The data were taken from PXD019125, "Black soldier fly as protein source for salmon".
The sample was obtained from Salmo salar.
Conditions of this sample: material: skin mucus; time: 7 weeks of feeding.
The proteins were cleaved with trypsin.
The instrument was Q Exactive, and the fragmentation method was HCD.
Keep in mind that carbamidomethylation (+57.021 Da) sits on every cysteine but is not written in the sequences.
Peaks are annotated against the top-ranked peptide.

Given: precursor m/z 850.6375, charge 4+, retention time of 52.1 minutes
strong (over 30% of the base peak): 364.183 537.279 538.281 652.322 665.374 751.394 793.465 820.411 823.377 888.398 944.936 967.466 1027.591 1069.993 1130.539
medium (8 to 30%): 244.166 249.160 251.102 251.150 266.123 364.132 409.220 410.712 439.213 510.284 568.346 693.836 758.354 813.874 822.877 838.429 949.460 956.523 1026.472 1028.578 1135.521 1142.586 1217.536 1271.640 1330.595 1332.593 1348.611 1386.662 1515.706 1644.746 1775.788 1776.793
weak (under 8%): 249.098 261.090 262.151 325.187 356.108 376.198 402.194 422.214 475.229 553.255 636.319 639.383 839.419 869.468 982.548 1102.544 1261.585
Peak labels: 262.15 y2; 409.22 y3; 537.28 y4; 665.37 y5; 793.47 y6; 956.52 y7; 1142.59 y9; 1271.64 y10; 636.32 y10++; 1386.66 y11; 693.84 y11++; 1515.71 y12; 758.35 y12++; 1644.75 y13; 822.88 y13++; 1775.79 y14; 888.40 y14++; 944.94 y15++; 1026.47 y16++; 1069.99 y17++; 1135.52 y18++; 251.15 b2; 439.21 b4; 538.28 b5; 652.32 b6; 751.39 b7; 376.20 b7++; 838.43 b8; 967.47 b9; 1130.54 b10; 1261.59 b11; 1348.61 b12; 813.87 y13-H2O++; 364.18 b3-H2O; 820.41 b8-H2O; 410.71 b8-H2O++; 949.46 b9-H2O; 475.23 b9-H2O++; 1330.60 b12-H2O; 510.28 a5; 251.10 SY internal; 261.09 ME internal; 823.38 y13++ isotope; 1776.79 y14 isotope
Assignment: HIMGVNVSEYMSYLMEEDEDAYKKQFSR [0.99]
PTMs: none | Calculated monoisotopic mass: 3398.5257 Da | Share of listed intensity explained: 83% | Backbone bonds with an ion: 23 of 27 | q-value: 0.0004 | Neutral mass: 3398.521 Da | Residues whose order the peaks leave open: H1-I2, M3-G4, D20-A21, S27-R28